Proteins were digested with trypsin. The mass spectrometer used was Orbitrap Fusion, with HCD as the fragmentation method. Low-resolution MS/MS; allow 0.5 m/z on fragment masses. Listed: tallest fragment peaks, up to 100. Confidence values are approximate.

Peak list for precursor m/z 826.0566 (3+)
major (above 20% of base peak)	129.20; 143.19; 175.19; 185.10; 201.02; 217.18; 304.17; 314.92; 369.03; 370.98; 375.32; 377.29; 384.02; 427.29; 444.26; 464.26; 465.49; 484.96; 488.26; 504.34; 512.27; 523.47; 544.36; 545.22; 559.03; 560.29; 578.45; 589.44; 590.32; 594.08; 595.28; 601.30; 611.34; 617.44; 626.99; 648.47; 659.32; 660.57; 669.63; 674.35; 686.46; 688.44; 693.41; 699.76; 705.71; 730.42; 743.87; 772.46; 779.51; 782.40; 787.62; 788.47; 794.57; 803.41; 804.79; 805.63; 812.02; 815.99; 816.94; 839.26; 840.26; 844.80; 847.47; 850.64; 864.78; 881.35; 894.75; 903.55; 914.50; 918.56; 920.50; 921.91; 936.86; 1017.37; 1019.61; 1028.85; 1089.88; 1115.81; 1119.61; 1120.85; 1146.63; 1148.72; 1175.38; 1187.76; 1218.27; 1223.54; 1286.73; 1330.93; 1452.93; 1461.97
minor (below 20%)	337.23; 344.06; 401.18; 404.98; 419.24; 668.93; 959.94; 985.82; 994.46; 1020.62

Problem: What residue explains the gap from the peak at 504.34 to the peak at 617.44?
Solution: The residue matching the gap of 113.10 is leucine or isoleucine (L/I), residue mass 113.08.

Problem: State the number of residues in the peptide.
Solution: Number of residues: 22.

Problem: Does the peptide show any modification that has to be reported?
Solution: No modification to report.

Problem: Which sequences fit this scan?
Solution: WKEIELDDGMIEVDDAIDANGK, 99%

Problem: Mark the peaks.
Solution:
129.20  y1-H2O
344.06  b5 2+
427.29  b3-NH3
444.26  b3
504.34  y5
617.44  y6
686.46  b5
688.44  y7
730.42  b12 2+
803.41  y8
914.50  b7
918.56  y9
1017.37  y19 2+
1146.63  y11

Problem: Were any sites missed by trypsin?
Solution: 1; cleavage was missed after K2.

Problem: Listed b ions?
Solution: b3, b5, b7 and b12.